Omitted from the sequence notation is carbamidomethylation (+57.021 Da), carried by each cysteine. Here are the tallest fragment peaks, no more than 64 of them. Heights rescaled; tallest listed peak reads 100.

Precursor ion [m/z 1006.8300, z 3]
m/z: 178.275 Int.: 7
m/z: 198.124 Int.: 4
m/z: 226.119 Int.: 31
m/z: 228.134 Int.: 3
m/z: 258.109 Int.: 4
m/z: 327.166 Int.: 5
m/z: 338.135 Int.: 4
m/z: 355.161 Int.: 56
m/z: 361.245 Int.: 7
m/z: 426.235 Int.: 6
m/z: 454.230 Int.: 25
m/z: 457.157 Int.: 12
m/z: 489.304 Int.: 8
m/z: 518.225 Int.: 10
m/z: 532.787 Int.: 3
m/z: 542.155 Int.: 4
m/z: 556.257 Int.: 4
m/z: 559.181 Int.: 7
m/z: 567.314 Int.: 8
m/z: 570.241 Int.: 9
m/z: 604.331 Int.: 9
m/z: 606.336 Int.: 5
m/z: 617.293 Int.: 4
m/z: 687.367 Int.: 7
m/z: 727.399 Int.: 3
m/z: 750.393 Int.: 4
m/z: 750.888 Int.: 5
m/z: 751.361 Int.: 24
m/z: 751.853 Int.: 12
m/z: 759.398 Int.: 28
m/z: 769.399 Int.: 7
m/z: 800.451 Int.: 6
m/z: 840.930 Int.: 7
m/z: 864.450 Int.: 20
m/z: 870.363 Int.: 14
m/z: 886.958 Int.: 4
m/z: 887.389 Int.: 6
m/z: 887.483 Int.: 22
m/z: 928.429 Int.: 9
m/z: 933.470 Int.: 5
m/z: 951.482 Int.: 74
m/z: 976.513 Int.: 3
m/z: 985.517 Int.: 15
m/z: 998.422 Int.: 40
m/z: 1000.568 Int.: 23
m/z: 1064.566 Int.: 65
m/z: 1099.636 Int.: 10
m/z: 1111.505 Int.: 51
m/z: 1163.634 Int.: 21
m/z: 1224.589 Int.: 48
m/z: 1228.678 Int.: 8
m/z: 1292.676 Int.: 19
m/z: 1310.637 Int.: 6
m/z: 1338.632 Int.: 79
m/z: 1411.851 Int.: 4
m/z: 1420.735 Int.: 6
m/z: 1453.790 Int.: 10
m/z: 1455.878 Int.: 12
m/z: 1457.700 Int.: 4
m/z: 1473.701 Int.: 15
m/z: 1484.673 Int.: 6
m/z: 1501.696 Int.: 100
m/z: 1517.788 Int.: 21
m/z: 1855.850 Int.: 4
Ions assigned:
y3 +TIK 361.245
y4 +Q 489.304
y5 +D 604.331
y6 +M(ox) 751.361
y7 +I 864.450
y8 +S 951.482
y9 +I 1064.566
y9²⁺ 532.787
y10 +V 1163.634
y11 +E 1292.676
y12 +Q 1420.735
y13 +P 1517.788
y13²⁺ 759.398
y14²⁺ +Y 840.930
b4 457.157
b5 +L 570.241
b7 +YH 870.363
b8 +Q 998.422
b9 +L 1111.505
b9²⁺ 556.257
b10 +L 1224.589
b11 +N 1338.632
b12 +Y 1501.696
b15 +PQE 1855.850
b15²⁺ 928.429
y6-CH4SO 687.367
y7-CH4SO 800.451
y8-CH4SO 887.483
y8-H2O 933.470
y9-CH4SO 1000.568
y10-CH4SO 1099.636
y11-CH4SO 1228.678
y13-CH4SO 1453.790
y13-CH4SO²⁺ 727.399
y13-H2O²⁺ 750.393
y13-NH3²⁺ 750.888
b12-NH3 1484.673
a11 1310.637
a12 1473.701
int(PQ-CO) 198.124
int(PQ) 226.119
int(LN) 228.134
int(QE) 258.109
int(PQE) 355.161
int(PQEV) 454.230
int(YPQE) 518.225
int(PQEVI) 567.314
ID: (pyro)-QTEDLYHQLLNYPQEVISIM(ox)DQTIK
P(correct): 99%
Runners-up: nothing close
Modifications: cyclisation to pyroglutamate on the N-terminus and oxidation on M20; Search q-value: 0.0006; From protein: DNA replication licensing factor MCM4 (MCM4, P30665); Neutral mass: 3017.468 Da; Residues the ladder does not order: Q1-D4, Y6-H7, T23-K25

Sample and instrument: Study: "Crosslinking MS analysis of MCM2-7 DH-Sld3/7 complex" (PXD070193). The sample was obtained from Saccharomyces cerevisiae. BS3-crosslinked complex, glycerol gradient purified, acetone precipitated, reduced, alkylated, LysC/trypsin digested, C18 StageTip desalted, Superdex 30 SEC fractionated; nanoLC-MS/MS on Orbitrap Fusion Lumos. The sample: run type: fraction series; material: purified MCM2-7 double hexamer-Sld3/Sld7 protein complex; treatment: BS3 crosslinking; dose: 5 mM BS3; extract: tryptic peptides, size exclusion enriched crosslinked peptides; fraction: SEC fraction 7. enzyme=trypsin. The instrument was Orbitrap Fusion Lumos.